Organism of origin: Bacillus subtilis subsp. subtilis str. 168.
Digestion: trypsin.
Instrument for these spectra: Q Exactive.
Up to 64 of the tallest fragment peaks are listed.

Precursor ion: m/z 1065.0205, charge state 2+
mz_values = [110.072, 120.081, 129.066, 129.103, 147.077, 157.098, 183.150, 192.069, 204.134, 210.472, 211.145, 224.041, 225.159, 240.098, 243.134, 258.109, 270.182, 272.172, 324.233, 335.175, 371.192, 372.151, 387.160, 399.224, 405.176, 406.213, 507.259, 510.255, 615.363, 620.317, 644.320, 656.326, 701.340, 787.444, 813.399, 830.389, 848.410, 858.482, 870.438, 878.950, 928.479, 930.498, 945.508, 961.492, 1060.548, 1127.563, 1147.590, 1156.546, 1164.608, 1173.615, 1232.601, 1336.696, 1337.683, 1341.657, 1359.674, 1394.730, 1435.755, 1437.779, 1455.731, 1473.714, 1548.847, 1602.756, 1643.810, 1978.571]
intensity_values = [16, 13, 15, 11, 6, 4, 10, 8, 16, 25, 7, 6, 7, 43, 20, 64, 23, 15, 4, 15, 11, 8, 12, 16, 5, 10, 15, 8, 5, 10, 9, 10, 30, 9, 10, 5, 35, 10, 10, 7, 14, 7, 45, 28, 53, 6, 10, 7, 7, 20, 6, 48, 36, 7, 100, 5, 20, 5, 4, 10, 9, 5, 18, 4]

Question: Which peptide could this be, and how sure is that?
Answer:
1) GVIEQENPDSVIFGHTAMGK [0.99]

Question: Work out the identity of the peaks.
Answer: 204.134 y2; 335.175 y3; 406.213 y4; 507.259 y5; 644.320 y6; 701.340 y7; 848.410 y8; 961.492 y9; 1147.590 y11; 1359.674 y13; 1473.714 y14; 1602.756 y15; 157.098 b2; 270.182 b3; 399.224 b4; 656.326 b6; 1341.657 y13-H2O; 510.255 b5-NH3; 129.103 a2; 240.098 int EQ-H2O; 243.134 int IE; 258.109 int EQ; 371.192 int IEQ; 372.151 int QEN; 110.072 immonium H; 120.081 immonium F